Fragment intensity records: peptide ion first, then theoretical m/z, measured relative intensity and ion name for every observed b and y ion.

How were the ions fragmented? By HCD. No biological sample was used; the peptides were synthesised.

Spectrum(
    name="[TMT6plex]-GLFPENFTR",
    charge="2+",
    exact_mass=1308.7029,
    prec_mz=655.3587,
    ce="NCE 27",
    peak_list=[(175.119,52,"y1"),(276.167,6,"y2"),(287.192,17,"b1"),(400.276,43,"b2"),(423.235,6,"y3"),(537.278,69,"y4"),(547.344,100,"b3"),(763.373,57,"y6"),(773.440,69,"b5"),(887.482,43,"b6"),(910.442,34,"y7"),(1023.526,10,"y8"),(1034.551,27,"b7"),(1135.599,28,"b8")]
)

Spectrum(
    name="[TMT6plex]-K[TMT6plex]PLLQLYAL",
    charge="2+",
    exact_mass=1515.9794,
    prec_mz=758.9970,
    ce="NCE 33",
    peak_list=[(132.102,1,"y1"),(203.139,4,"y2"),(366.202,2,"y3"),(455.828,10,"b4^2"),(519.857,74,"b5^2"),(576.399,100,"b6^2"),(587.428,12,"b1"),(657.931,57,"b7^2"),(693.450,35,"b8^2"),(797.565,1,"b3"),(910.649,3,"b4"),(1038.708,4,"b5"),(1151.792,3,"b6")]
)

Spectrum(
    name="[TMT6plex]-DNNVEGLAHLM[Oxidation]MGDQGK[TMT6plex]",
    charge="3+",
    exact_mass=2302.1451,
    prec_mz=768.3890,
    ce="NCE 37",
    peak_list=[(345.197,11,"b1"),(376.276,21,"y1"),(433.297,34,"y2"),(459.240,6,"b2"),(561.356,58,"y3"),(573.283,26,"b3"),(590.301,84,"b9^2"),(631.315,11,"y9^2"),(646.843,33,"b10^2"),(666.834,3,"y10^2"),(672.351,25,"b4"),(676.383,15,"y4"),(720.361,20,"b11^2"),(733.404,56,"y5"),(751.886,3,"y12^2"),(785.881,3,"b12^2"),(801.394,26,"b5"),(858.415,66,"b6"),(864.445,47,"y6"),(971.500,51,"b7"),(1011.480,11,"y7"),(1042.537,100,"b8"),(1124.564,6,"y8"),(1179.596,5,"b9")]
)

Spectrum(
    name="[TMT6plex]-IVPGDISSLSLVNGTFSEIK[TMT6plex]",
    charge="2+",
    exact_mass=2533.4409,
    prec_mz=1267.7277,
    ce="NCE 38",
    peak_list=[(343.254,100,"b1"),(376.276,35,"y1"),(442.323,85,"b2"),(489.360,22,"y2"),(596.397,3,"b4"),(618.402,8,"y3"),(705.434,13,"y4"),(711.424,32,"b5"),(824.508,5,"b6"),(852.503,10,"y5"),(911.540,4,"b7"),(953.551,5,"y6"),(998.572,5,"b8"),(1010.572,13,"y7"),(1111.656,4,"b9"),(1124.615,16,"y8"),(1198.688,6,"b10"),(1223.683,10,"y9"),(1311.772,4,"b11"),(1336.767,4,"y10"),(1410.841,3,"b12"),(1423.799,7,"y11"),(1536.883,2,"y12"),(1623.916,2,"y13"),(1710.948,2,"y14"),(1824.032,1,"y15")]
)

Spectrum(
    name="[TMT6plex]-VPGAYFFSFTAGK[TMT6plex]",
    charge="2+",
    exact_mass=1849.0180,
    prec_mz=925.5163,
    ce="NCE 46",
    peak_list=[(329.239,100,"b1"),(376.276,30,"y1"),(426.291,5,"b2"),(433.297,42,"y2"),(483.313,14,"b3"),(504.334,31,"y3"),(554.350,18,"b4"),(605.382,24,"y4"),(717.413,14,"b5"),(752.450,11,"y5"),(839.482,14,"y6"),(864.482,5,"b6"),(986.551,5,"y7"),(1011.550,2,"b7"),(1098.582,1,"b8"),(1133.619,2,"y8")]
)

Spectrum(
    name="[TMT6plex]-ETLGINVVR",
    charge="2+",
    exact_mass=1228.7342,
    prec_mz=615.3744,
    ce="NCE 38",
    peak_list=[(175.119,100,"y1"),(274.187,8,"y2"),(359.213,41,"b1"),(373.256,8,"y3"),(460.260,29,"b2"),(487.299,7,"y4"),(573.345,24,"b3"),(600.383,6,"y5"),(630.366,75,"b4"),(657.404,23,"y6"),(743.450,50,"b5"),(770.488,19,"y7"),(857.493,88,"b6"),(871.536,43,"y8"),(956.561,35,"b7"),(1055.630,17,"b8")]
)

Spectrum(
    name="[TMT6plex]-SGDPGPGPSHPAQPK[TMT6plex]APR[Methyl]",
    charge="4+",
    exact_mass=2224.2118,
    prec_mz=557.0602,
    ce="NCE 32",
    peak_list=[(189.135,2,"y1"),(369.899,2,"y8^3"),(406.271,3,"y5^2"),(415.586,7,"y9^3"),(470.301,2,"y6^2"),(476.947,14,"y11^3"),(489.251,70,"b3"),(495.954,3,"y12^3"),(505.819,3,"y7^2"),(528.305,39,"y13^3"),(547.312,7,"y14^3"),(554.345,100,"y8^2"),(559.775,9,"b10^2"),(579.663,66,"y15^3"),(586.303,2,"b4"),(622.875,10,"y9^2"),(643.325,36,"b5"),(647.351,2,"b16^3"),(666.391,9,"y10^2"),(714.917,24,"y11^2"),(743.428,19,"y12^2"),(791.954,10,"y13^2"),(797.399,10,"b7"),(811.535,2,"y5"),(820.465,4,"y14^2"),(981.484,5,"b9"),(1107.684,2,"y8")]
)

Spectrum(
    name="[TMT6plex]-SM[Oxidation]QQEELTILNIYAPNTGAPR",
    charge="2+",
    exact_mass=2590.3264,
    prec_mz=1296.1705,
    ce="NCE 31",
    peak_list=[(175.119,11,"y1"),(272.172,24,"y2"),(317.202,13,"b1"),(400.230,13,"y4"),(464.238,9,"b2"),(712.374,100,"y7"),(720.355,16,"b4"),(783.411,47,"y8"),(946.474,51,"y9"),(978.440,16,"b6"),(1059.558,24,"y10"),(1091.524,23,"b7"),(1173.601,36,"y11"),(1192.572,24,"b8"),(1286.685,60,"y12"),(1305.656,19,"b9"),(1399.769,21,"y13"),(1418.740,17,"b10"),(1500.817,28,"y14"),(1532.783,11,"b11"),(1645.867,17,"b12"),(1742.944,14,"y16"),(1879.967,11,"b14")]
)

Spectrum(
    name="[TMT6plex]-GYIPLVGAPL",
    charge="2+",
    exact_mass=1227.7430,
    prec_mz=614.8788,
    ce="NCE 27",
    peak_list=[(229.155,100,"y2"),(300.192,2,"y3"),(357.213,1,"y4"),(450.255,1,"b2"),(456.282,1,"y5"),(563.339,16,"b3"),(773.476,14,"b5"),(872.544,8,"b6"),(929.566,10,"b7"),(1000.603,53,"b8")]
)

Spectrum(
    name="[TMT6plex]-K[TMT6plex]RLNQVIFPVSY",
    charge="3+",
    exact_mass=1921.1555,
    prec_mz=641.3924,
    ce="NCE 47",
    peak_list=[(182.081,46,"y1"),(269.113,20,"y2"),(372.268,2,"b2^2"),(428.810,1,"b3^2"),(485.832,19,"b4^2"),(549.861,100,"b5^2"),(587.428,3,"b1"),(599.395,82,"b6^2"),(655.937,36,"b7^2"),(729.471,6,"b8^2"),(743.529,1,"b2"),(777.998,1,"b9^2"),(970.656,3,"b4"),(1098.715,5,"b5"),(1197.783,5,"b6"),(1310.867,2,"b7")]
)

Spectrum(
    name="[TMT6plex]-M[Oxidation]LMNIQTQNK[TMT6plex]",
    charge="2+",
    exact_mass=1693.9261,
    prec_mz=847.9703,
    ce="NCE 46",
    peak_list=[(376.276,100,"y1"),(377.206,53,"b1"),(490.319,76,"y2"),(618.377,46,"y3"),(719.425,58,"y4"),(735.373,16,"b4"),(847.484,27,"y5"),(1074.610,10,"y7"),(1205.651,13,"y8")]
)